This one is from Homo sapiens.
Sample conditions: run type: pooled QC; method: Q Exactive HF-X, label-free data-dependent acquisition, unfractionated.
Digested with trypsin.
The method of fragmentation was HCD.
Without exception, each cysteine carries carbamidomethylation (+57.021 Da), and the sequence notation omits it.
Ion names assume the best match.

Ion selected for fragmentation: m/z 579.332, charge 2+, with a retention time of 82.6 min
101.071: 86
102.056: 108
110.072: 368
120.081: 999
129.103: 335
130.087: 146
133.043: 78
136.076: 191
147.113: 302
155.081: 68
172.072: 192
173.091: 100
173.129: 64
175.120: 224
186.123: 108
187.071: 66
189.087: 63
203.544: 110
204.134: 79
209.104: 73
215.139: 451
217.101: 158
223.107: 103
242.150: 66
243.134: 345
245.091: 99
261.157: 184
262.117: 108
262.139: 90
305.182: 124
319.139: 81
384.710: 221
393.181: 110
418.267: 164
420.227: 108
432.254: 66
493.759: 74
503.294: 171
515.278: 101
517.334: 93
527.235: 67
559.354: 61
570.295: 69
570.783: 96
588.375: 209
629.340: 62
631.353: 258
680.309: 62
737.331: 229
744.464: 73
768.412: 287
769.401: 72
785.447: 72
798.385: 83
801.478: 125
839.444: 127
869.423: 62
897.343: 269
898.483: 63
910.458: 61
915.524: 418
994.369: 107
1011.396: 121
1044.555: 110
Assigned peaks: 147.113: y1, 204.134: y2, 305.182: y3, 418.267: y4, 517.334: y5, 588.375: y6, 744.464: y8, 801.478: y9, 915.524: y10, 1044.555: y11, 243.134: b2, 570.295: b6, 129.103: y1-H2O, 130.087: y1-NH3, 186.123: y2-H2O, 215.139: a2, 102.056: imm. E
Matches: {"IENGGVAVLTGK": "almost certain, 99%"}
Modified residues: none | Chemical formula: C50H88N14O17 | Calculated mass: 1156.6452 Da | Matched intensity: 33% | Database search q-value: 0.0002 | Protein match: Apoptosis-inducing factor 1, mitochondrial (AIFM1, O95831) | Location: 220-231 | Peptide ends: one end was not made by the enzyme